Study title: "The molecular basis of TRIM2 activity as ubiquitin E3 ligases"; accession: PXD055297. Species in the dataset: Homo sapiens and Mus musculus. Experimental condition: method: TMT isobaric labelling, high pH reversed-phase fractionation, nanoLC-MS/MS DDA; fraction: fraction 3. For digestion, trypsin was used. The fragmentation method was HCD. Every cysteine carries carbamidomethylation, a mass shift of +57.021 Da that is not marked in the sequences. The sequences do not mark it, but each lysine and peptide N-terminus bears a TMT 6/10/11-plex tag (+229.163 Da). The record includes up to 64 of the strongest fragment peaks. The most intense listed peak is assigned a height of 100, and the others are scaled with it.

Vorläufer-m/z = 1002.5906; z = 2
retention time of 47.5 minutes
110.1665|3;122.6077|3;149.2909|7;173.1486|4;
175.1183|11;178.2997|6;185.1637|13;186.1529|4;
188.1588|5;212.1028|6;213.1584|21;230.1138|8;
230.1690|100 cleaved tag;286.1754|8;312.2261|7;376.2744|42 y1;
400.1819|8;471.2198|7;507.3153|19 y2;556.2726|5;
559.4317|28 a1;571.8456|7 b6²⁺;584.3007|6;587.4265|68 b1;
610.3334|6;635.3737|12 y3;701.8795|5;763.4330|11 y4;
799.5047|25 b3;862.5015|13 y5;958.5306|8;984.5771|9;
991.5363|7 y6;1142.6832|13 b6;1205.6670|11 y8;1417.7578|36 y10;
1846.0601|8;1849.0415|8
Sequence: KPDTIEVQQMK
Confidence in the match: very high, 99%
Elemental formula: C80[13C]12H157N18[15N]3O25S
Calculated mass: 2003.1694 Da
Matched intensity: 69%
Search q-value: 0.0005
Measured neutral mass: 2003.167 Da
Stretches of unproven order: P2-D3, T4-I5